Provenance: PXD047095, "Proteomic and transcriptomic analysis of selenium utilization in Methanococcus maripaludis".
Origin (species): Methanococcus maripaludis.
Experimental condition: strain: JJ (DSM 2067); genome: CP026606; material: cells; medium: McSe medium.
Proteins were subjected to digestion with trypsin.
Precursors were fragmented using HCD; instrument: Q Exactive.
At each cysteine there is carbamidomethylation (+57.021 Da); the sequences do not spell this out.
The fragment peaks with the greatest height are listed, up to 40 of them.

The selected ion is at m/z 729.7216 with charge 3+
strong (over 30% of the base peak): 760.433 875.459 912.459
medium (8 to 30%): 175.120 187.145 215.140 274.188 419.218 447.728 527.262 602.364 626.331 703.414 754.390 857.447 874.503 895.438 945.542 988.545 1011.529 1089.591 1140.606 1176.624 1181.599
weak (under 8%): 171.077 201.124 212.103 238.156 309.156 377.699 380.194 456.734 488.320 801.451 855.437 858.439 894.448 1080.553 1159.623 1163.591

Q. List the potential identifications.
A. PPNAFVQTGVSTIDGTNTLVR [0.99]

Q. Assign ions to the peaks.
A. y1 175.120; y2 274.188; y4 488.320; y5 602.364; y6 703.414; y7 760.433; y8 875.459; y9 988.545; y10 1089.591; y11 1176.624; b3 309.156; b4 380.194; b5 527.262; b6 626.331; b7 754.390; b8 855.437; b9 912.459; b10 1011.529; y8-H2O 857.447; y8-NH3 858.439; b9-H2O 894.448; b9-NH3 895.438; b11-H2O 1080.553; b12-H2O 1181.599; internal TI-CO 187.145; internal PN 212.103; internal TI 215.140

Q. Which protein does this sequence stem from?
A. A-type ATP synthase subunit B (atpB, Q6LYE6), residues 128 to 148.